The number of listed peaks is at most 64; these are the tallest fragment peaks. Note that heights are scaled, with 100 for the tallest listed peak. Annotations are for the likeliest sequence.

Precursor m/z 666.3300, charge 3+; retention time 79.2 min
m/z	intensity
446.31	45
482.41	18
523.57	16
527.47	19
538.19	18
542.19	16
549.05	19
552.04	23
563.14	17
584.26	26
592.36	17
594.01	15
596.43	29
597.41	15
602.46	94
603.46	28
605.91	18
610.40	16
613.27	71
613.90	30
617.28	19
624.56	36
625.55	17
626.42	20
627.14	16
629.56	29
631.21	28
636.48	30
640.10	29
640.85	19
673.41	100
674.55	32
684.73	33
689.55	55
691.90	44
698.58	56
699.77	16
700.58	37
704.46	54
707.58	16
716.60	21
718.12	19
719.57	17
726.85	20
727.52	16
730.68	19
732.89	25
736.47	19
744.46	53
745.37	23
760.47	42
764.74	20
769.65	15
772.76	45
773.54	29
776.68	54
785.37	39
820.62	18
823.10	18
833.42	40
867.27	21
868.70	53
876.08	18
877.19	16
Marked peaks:
446.31 → y4
594.01 → y12++
602.46 → y6
603.46 → y6 iso1
613.27 → b11++
673.41 → y7
674.55 → y7 iso1
698.58 → b13++
726.85 → b14++
772.76 → y8
776.68 → b15++
867.27 → y17++
868.70 → b17++
Call: TYADRM(ox)GIDADVAGVIASR
P(correct): 99%
Other possibilities: none close
Chemical formula: C83H137N25O30S
Calculated monoisotopic mass: 1995.9684 Da
Precursor error: -0.1 ppm
Share of listed intensity explained: 34%
Protein match: Cobyrinate a,c-diamide synthase (cbiA, A0A558GBF0)
Residues: 129-147
Species: Haloferax volcanii

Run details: The analysed material came from Haloferax volcanii. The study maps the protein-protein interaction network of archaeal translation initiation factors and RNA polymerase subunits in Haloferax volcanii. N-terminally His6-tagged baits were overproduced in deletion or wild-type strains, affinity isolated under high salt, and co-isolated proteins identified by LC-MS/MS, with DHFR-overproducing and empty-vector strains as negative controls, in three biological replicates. The sample: material: cytoplasmic extract, nickel affinity eluate; extract: His6-tag co-affinity isolation, tryptic digest. Digestion was done with trypsin. Instrument: LTQ Orbitrap Velos, CID. Low-resolution MS/MS; allow 0.5 m/z on fragment masses.